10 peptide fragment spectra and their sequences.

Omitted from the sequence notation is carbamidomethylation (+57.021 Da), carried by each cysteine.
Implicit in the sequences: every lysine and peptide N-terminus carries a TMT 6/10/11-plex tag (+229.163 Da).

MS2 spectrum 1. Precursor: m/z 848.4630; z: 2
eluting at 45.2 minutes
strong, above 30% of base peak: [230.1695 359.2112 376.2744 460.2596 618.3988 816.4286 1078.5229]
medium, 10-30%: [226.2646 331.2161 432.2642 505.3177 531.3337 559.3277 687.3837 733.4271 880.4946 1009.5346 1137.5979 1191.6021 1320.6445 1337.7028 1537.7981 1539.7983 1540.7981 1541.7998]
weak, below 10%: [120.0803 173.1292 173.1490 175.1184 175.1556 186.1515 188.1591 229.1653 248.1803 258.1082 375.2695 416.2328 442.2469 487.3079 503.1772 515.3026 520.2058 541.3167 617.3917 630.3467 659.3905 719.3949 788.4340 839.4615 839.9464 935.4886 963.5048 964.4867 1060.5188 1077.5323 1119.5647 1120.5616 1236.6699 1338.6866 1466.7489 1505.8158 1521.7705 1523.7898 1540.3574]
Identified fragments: 120.0803 = Imm-F; 230.1695 = whole tag; 258.1082 = internal QE; 331.2161 = a1; 359.2112 = b1; 376.2744 = y1; 432.2642 = a2; 442.2469 = b2-H2O; 460.2596 = b2; 487.3079 = y2-H2O; 505.3177 = y2; 520.2058 = internal QEFD; 531.3337 = a3; 541.3167 = b3-H2O; 559.3277 = b3; 618.3988 = y3; 659.3905 = a4; 687.3837 = b4; 733.4271 = y4; 788.4340 = a5; 816.4286 = b5; 839.4615 = precursor-H2O²⁺; 839.9464 = precursor-NH3²⁺; 880.4946 = y5; 963.5048 = b6; 1009.5346 = y6; 1060.5188 = b7-H2O; 1078.5229 = b7; 1120.5616 = y7-NH3; 1137.5979 = y7; 1191.6021 = b8; 1236.6699 = y8; 1320.6445 = b9; 1337.7028 = y9
Best match: ETVQEFDLEK, probability 0.99
Share of listed intensity explained: 76%
Species: Homo sapiens

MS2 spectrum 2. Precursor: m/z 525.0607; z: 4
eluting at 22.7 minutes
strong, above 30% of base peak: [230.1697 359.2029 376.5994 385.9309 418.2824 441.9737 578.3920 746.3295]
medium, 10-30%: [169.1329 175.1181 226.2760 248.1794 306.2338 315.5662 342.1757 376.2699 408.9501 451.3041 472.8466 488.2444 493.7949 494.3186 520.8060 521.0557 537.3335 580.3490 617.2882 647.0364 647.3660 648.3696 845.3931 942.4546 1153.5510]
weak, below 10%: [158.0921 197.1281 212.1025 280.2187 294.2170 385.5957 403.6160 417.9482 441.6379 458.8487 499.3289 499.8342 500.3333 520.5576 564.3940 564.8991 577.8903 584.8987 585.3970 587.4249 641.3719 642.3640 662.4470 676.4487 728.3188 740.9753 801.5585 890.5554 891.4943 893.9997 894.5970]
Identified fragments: 158.0921 = y1-NH3; 169.1329 = internal PV-CO; 175.1181 = y1; 197.1281 = internal PV; 212.1025 = internal PN; 230.1697 = whole tag; 294.2170 = b1²⁺; 315.5662 = b2³⁺; 342.1757 = y3-NH3; 359.2029 = y3; 385.9309 = b4³⁺; 418.2824 = b5³⁺; 451.3041 = b6³⁺; 472.8466 = b2²⁺; 488.2444 = y4; 494.3186 = b7³⁺; 520.5576 = precursor-H2O⁴⁺; 520.8060 = precursor-NH3⁴⁺; 521.0557 = precursor-NH3⁴⁺+i; 537.3335 = b8³⁺; 578.3920 = b4²⁺; 580.3490 = b9³⁺; 587.4249 = b1; 617.2882 = y5; 676.4487 = b6²⁺; 728.3188 = y6-H2O; 740.9753 = b7²⁺; 746.3295 = y6; 845.3931 = y7; 942.4546 = y8; 1153.5510 = y10
Best match: KKPNPVEEEPSR, probability 0.99
Share of listed intensity explained: 64%
Species: Homo sapiens

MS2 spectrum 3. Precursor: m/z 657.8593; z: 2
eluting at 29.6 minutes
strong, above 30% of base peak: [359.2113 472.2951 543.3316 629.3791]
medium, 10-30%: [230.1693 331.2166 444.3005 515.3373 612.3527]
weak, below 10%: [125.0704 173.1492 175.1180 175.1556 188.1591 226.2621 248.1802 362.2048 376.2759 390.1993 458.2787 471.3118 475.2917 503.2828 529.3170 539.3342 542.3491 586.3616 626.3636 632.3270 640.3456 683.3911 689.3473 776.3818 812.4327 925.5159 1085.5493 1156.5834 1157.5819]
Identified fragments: 230.1693 = whole tag; 362.2048 = a1; 376.2759 = y1; 390.1993 = b1; 475.2917 = a2; 503.2828 = b2; 539.3342 = y2; 626.3636 = y3; 632.3270 = b3; 683.3911 = y4; 689.3473 = b4; 776.3818 = b5; 812.4327 = y5; 925.5159 = y6
Best match: CIEGSYK, probability 0.90
Share of listed intensity explained: 15%
Species: Homo sapiens

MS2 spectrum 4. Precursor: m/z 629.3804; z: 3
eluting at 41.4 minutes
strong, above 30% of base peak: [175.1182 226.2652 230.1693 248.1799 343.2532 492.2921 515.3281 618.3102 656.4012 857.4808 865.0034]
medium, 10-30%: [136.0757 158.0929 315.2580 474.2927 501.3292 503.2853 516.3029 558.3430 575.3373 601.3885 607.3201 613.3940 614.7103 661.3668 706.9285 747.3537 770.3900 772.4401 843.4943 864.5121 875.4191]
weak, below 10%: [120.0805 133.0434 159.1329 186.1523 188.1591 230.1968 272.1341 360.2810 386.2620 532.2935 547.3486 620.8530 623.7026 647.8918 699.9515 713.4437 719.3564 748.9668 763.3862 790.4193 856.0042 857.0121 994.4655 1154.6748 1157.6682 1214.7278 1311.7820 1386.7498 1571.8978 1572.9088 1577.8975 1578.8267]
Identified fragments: 158.0929 = y1-NH3; 175.1182 = y1; 230.1693 = whole tag; 272.1341 = y2-NH3; 315.2580 = a1; 343.2532 = b1; 474.2927 = b2; 515.3281 = b5²⁺; 547.3486 = a3; 575.3373 = b3; 613.3940 = b7²⁺; 623.7026 = precursor-NH3³⁺; 647.8918 = b8-H2O²⁺; 656.4012 = y10²⁺; 661.3668 = y6; 706.9285 = y11²⁺; 713.4437 = b9²⁺; 748.9668 = b10²⁺; 772.4401 = y12²⁺; 857.4808 = y8; 1214.7278 = y9; 1311.7820 = y10
Best match: LMTPKPVSIATNR, probability 0.99
Share of listed intensity explained: 46%
Species: Homo sapiens

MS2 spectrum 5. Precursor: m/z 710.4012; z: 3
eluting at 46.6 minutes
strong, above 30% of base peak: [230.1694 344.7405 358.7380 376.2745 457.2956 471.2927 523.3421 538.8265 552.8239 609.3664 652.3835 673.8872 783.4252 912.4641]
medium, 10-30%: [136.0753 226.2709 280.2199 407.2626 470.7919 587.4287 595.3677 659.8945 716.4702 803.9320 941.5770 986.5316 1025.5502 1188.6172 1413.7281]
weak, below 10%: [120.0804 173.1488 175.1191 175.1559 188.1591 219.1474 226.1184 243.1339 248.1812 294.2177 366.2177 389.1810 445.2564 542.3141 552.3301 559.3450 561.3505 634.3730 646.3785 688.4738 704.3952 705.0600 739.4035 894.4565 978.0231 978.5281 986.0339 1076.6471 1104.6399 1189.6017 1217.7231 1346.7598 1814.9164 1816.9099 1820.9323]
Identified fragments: 120.0804 = Imm-F; 136.0753 = Imm-Y; 226.1184 = internal PQ; 230.1694 = whole tag; 243.1339 = internal LE; 294.2177 = b1²⁺; 358.7380 = b2²⁺; 376.2745 = y1; 389.1810 = internal PQY; 407.2626 = b3²⁺; 471.2927 = b4²⁺; 523.3421 = y2; 552.8239 = b5²⁺; 587.4287 = b1; 609.3664 = b6²⁺; 634.3730 = y3-H2O; 652.3835 = y3; 673.8872 = b7²⁺; 688.4738 = a2; 704.3952 = precursor-H2O³⁺; 716.4702 = b2; 739.4035 = b8²⁺; 783.4252 = y4; 803.9320 = b9²⁺; 894.4565 = y5-H2O; 912.4641 = y5; 941.5770 = b4; 1025.5502 = y6; 1076.6471 = a5; 1104.6399 = b5; 1188.6172 = y7; 1217.7231 = b6; 1346.7598 = b7; 1413.7281 = y9
Best match: KEPQYLEMEFK, probability 0.99
Share of listed intensity explained: 68%
Species: Homo sapiens

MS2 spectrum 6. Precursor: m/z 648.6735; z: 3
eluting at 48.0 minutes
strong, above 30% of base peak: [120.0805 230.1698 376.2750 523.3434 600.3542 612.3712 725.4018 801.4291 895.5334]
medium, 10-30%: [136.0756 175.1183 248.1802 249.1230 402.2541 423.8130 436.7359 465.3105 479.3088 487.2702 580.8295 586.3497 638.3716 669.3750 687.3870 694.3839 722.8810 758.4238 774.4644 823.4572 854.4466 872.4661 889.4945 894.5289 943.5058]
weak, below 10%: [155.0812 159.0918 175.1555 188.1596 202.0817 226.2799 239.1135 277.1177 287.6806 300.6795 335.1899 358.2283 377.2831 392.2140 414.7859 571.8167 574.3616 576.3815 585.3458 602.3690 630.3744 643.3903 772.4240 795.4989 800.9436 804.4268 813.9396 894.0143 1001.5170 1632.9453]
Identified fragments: 120.0805 = Imm-F; 202.0817 = internal SN; 230.1698 = whole tag; 249.1230 = internal FE-CO; 277.1177 = internal FE; 376.2750 = y1; 402.2541 = a2; 487.2702 = b3; 523.3434 = y2; 600.3542 = b4; 638.3716 = y3; 669.3750 = b5-H2O; 687.3870 = b5; 725.4018 = y4; 801.4291 = b6; 854.4466 = y5; 872.4661 = b7; 943.5058 = b8; 1001.5170 = y6
Best match: EAGLSNAAFESDFK, probability 0.99
Share of listed intensity explained: 51%
Species: Homo sapiens

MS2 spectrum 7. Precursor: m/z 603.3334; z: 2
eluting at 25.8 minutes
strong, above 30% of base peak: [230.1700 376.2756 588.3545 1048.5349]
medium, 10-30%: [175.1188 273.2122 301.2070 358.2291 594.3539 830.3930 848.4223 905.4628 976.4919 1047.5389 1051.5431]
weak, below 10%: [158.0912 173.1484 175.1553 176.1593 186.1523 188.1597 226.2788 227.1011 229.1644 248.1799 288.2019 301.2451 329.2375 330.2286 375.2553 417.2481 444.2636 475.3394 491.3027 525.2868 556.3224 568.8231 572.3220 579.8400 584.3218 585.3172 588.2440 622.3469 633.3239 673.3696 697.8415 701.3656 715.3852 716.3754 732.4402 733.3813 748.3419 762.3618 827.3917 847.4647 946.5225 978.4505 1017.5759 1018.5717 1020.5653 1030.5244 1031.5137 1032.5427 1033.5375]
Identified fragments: 230.1700 = whole tag; 273.2122 = a1; 301.2070 = b1; 358.2291 = b2; 376.2756 = y1; 491.3027 = y2; 584.3218 = b4; 622.3469 = y3; 733.3813 = y4-H2O; 830.3930 = b6; 905.4628 = y6
Best match: AGPEMDK, probability 0.95
Share of listed intensity explained: 40%
Species: Homo sapiens

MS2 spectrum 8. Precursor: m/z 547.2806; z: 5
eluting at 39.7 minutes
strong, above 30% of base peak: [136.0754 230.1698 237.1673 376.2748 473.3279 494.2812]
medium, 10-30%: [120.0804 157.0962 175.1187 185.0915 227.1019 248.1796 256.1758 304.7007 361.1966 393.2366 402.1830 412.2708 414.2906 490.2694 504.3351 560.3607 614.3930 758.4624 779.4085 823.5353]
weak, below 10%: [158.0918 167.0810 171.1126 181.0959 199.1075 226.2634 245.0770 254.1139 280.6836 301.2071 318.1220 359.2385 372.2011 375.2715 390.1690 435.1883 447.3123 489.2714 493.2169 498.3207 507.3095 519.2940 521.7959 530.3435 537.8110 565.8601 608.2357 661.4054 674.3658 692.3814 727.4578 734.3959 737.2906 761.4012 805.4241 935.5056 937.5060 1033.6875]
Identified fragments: 136.0754 = Imm-Y; 230.1698 = whole tag; 237.1673 = y2²⁺; 280.6836 = y3²⁺; 376.2748 = y1; 393.2366 = b1; 435.1883 = internal SPSY; 473.3279 = y2; 494.2812 = b2; 560.3607 = y3; 661.4054 = y4; 674.3658 = b4-H2O; 692.3814 = b4; 758.4624 = y5; 761.4012 = b5-H2O; 779.4085 = b5
Best match: YTPTSPSYSPSSPEYTPTSPK, probability 0.90
Share of listed intensity explained: 45%
Species: Homo sapiens

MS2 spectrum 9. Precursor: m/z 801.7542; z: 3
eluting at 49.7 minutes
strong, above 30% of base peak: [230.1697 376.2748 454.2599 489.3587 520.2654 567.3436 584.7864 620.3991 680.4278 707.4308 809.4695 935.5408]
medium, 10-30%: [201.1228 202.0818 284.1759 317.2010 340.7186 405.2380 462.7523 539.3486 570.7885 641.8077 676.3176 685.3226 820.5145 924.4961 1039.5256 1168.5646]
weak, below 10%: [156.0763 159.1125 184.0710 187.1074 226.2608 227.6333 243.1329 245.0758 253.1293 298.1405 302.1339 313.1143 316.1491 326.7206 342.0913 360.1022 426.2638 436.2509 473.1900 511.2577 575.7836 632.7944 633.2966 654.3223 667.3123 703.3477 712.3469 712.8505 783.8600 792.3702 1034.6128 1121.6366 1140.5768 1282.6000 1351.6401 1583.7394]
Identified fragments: 159.1125 = internal SV-CO; 184.0710 = internal NS-H2O; 187.1074 = internal SV; 201.1228 = internal IS; 202.0818 = internal NS; 227.6333 = b2²⁺; 230.1697 = whole tag; 243.1329 = internal LE; 245.0758 = internal ED; 284.1759 = b3²⁺; 298.1405 = internal DIS-H2O; 302.1339 = internal SVD; 316.1491 = internal DIS; 317.2010 = b1; 340.7186 = b4²⁺; 342.0913 = internal EDD-H2O; 360.1022 = internal EDD; 376.2748 = y1; 405.2380 = b5²⁺; 426.2638 = a2; 436.2509 = b2-H2O; 454.2599 = b2; 462.7523 = b6²⁺; 473.1900 = internal LEDD; 489.3587 = y2; 511.2577 = b7-H2O²⁺; 520.2654 = b7²⁺; 539.3486 = a3; 567.3436 = b3; 575.7836 = b8-H2O²⁺; 584.7864 = b8²⁺; 620.3991 = y3; 633.2966 = b9-NH3²⁺; 641.8077 = b9²⁺; 676.3176 = b10-H2O²⁺; 680.4278 = b4; 685.3226 = b10²⁺; 707.4308 = y4; 783.8600 = b12-NH3²⁺; 792.3702 = b12²⁺; 809.4695 = b5; 820.5145 = y5; 924.4961 = b6; 935.5408 = y6; 1034.6128 = y7; 1039.5256 = b7; 1121.6366 = y8; 1140.5768 = a8; 1168.5646 = b8; 1282.6000 = b9; 1351.6401 = b10-H2O; 1583.7394 = b12
Best match: SHILEDDENSVDISMLK, probability 0.99
Share of listed intensity explained: 94%
Species: Homo sapiens

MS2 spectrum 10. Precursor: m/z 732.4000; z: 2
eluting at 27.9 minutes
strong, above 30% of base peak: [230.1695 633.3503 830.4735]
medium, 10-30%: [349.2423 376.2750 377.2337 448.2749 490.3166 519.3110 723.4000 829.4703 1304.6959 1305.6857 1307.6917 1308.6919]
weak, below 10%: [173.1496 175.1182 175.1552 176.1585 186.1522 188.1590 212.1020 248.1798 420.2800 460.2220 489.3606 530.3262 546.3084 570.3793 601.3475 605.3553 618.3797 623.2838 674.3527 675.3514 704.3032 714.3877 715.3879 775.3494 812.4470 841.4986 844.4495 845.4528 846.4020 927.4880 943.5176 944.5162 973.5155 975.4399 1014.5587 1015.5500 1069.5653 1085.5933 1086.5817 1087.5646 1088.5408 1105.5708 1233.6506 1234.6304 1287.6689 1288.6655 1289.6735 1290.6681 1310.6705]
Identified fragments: 230.1695 = whole tag; 376.2750 = y1; 489.3606 = y2; 723.4000 = precursor-H2O²⁺; 775.3494 = b5; 846.4020 = b6; 975.4399 = b7; 1088.5408 = b8
Best match: CGQEAAELK, probability 0.90
Share of listed intensity explained: 25%
Species: Homo sapiens

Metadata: The sample comes from Homo sapiens. The study examines how the kinase MST4 drives osteosarcoma cell proliferation. SaOS-2 osteosarcoma cells overexpressing MST4 were compared with empty-vector control cells (three dish replicates each) by TMT-labelled quantitative proteomics, with follow-up PRM validation and siRNA knockdown of candidate proteins. Sample details: strain: SaOS-2; material: osteosarcoma cells; tmt mix: MST4 overexpression and empty vector control, three replicates each. Proteins were subjected to digestion with trypsin. Fragmentation was carried out by HCD, with Orbitrap Fusion as the instrument.